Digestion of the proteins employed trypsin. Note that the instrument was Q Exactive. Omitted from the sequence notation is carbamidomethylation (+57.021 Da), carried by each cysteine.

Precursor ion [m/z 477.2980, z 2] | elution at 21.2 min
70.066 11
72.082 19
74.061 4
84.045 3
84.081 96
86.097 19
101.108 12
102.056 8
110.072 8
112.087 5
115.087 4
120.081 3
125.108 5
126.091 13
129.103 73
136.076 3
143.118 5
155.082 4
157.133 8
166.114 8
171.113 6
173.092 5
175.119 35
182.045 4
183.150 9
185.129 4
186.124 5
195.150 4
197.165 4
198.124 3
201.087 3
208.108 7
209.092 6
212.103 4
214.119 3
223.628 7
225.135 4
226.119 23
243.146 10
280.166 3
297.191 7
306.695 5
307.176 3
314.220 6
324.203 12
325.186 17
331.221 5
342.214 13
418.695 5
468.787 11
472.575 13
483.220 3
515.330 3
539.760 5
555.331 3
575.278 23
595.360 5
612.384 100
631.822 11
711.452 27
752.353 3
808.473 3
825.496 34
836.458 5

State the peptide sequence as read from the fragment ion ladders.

The neutral mass calculated from the precursor m/z 477.2980 and charge 2+ is 952.581 Da.

y ladder, read from the C-terminal end, beginning with water plus a proton (19.018):
y1 175.119: +156.101 = R
y? 515.330: +340.211 = a gap of unknown composition
y? 612.384: +97.054 = P
y? 711.452: +99.068 = V
y? 825.496: +114.044 = N
End of the y ladder to MH+: 128.09 = K

Starting from a proton (1.007), the b series reads from the N-terminus:
b2 243.146: +242.139 = a gap that may be E + L/I, or K + N (this step gives no order)
b3 342.214: +99.068 = V

These steps get as far as KNVP<gap 340.211>R, leaving the gaps open.

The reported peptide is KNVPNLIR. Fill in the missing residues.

340.211 Da is NLI, whose residues add up to 340.211.
Whole peptide: calculated 952.582 Da, measured 952.581.

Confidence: confident, 99%
Ions assigned: 612.38 (y5+), 84.08 (imm(K-NH3)), 175.12 (y1+), 825.50 (y7+), 711.45 (y6+), 226.12 (b2-NH3+), 86.10 (imm(L/I)), 72.08 (imm(V)), 325.19 (b3-NH3+), 342.21 (b3+), 324.20 (b3-H2O+), 101.11 (a1+), 70.07 (imm(P)), 468.79 (precursor-NH3++), 243.15 (b2+), 314.22 (a3+), 186.12 (NV-CO internal), 595.36 (y5-NH3+), 306.70 (y5++), 112.09 (imm(R-NH3)), 212.10 (PN internal), 225.14 (b2-H2O+), 515.33 (y4+), 808.47 (y7-NH3+), 214.12 (NV internal)